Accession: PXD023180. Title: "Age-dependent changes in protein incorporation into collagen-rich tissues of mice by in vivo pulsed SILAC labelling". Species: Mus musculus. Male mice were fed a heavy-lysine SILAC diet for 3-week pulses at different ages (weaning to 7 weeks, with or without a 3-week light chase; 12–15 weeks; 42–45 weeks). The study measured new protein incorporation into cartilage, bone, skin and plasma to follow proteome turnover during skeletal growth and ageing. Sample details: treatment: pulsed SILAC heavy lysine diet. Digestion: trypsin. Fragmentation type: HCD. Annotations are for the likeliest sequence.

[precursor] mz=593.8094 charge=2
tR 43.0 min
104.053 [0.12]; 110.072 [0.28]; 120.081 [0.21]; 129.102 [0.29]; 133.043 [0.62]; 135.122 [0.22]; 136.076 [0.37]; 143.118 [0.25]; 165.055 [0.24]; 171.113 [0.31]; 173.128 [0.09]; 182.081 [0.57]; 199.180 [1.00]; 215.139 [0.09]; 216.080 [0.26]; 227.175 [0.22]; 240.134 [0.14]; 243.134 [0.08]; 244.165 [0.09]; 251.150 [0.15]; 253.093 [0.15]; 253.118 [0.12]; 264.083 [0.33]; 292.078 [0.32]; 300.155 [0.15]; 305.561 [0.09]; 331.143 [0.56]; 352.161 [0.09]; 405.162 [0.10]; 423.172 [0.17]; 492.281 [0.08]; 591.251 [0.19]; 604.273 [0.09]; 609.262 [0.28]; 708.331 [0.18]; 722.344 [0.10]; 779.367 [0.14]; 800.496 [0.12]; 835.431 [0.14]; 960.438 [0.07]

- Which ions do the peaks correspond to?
  110.07: H immonium, 136.08: Y immonium, 182.08: y1, 199.18: a2, 227.18: b2, 253.12: y2, 352.16: int(HDV), 604.27: y5, 835.43: b7, 960.44: y8

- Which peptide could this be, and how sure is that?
  IIENLHDVAY
Certainty: 0.99

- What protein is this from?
  Cytochrome b-c1 complex subunit 2, mitochondrial (Uqcrc2, Q9DB77), residues 173 to 182.

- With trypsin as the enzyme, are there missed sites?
  Count: 0.

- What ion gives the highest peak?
  Assignment for m/z 199.180: a2, i.e. the first 2 residues (II), charge 1+, minus CO.